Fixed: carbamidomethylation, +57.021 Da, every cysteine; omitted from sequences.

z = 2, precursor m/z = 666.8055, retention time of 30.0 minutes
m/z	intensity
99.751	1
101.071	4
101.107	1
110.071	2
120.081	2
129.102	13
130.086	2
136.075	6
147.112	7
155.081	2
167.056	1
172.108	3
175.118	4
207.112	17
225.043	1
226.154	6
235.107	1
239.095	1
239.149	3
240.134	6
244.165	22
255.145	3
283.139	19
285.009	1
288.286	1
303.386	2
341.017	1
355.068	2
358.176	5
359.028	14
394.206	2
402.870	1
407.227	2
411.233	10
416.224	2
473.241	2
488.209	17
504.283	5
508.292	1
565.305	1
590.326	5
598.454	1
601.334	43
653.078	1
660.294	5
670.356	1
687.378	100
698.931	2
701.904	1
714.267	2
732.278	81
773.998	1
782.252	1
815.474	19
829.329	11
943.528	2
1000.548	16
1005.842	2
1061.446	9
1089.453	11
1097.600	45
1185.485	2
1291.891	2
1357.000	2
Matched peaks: y1 +K at 147.112; y2 +P at 244.165; y3 +Y at 407.227; y4 +P at 504.283; y5 +P at 601.334; b4 at 488.209; b6 +ED at 732.278; b7 +P at 829.329; b9 +PY at 1089.453; y1-H2O at 129.102; y1-NH3 at 130.086; y2-H2O at 226.154; b6-H2O at 714.267; a9 at 1061.446; int PPY at 358.176; imm(K) at 101.107; imm(Y) at 136.075
Top hit: [+42.0106]-SDSREDPPYPK (very strong, 99%)
Modifications: acetylation on the N-terminus | Molecular formula: C57H85N15O22 | Species: Schistosoma mansoni | Order not shown by the fragments: S1-R4, E5-D6

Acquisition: Sampled organism(s): Schistosoma mansoni. Sample details: material: esophageal fragment of adult worm; time: adult, 45 days after mouse infection. Proteolytic enzyme: trypsin. The mass spectrometer was Q Exactive HF.